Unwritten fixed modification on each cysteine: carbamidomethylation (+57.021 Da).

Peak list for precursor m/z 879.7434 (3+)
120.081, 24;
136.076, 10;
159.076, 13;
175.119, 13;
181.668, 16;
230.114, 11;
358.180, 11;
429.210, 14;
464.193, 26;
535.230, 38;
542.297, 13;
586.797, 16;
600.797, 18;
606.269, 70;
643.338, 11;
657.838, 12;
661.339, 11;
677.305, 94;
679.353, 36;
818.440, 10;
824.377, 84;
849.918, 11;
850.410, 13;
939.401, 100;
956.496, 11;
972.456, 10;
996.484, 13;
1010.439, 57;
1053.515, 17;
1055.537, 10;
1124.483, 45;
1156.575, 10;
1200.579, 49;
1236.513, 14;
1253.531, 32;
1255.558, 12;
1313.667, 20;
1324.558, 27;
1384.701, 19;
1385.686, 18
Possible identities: {"TGAQAIHPGYGFLAENADFAAACER": 0.99}
Modifications: only the fixed ones; Calculated monoisotopic mass: 2636.2078 Da; Bond coverage: 19 of 24; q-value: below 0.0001; Species: Mycobacterium tuberculosis; Order not shown by the fragments: T1-G2, Q4-A5, P8-Y10, C23-E24
Fragment ions: 120.081 immonium F | 136.076 immonium Y | 159.076 b(2) | 175.119 y(1) | 230.114 b(3) | 429.210 b(5) | 464.193 y(3) | 535.230 y(4) | 542.297 b(6) | 600.797 b(12)^2 | 606.269 y(5) | 661.339 b(7)-H2O | 677.305 y(6) | 679.353 b(7) | 824.377 y(7) | 849.918 b(17)^2 | 939.401 y(8) | 972.456 b(19)-NH3^2 | 996.484 b(10) | 1010.439 y(9) | 1053.515 b(11) | 1124.483 y(10) | 1200.579 b(12) | 1253.531 y(11) | 1313.667 b(13) | 1324.558 y(12) | 1384.701 b(14)

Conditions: Origin (species): Mycobacterium tuberculosis H37Rv. The digest was prepared with trypsin. The spectra were recorded on Orbitrap Eclipse.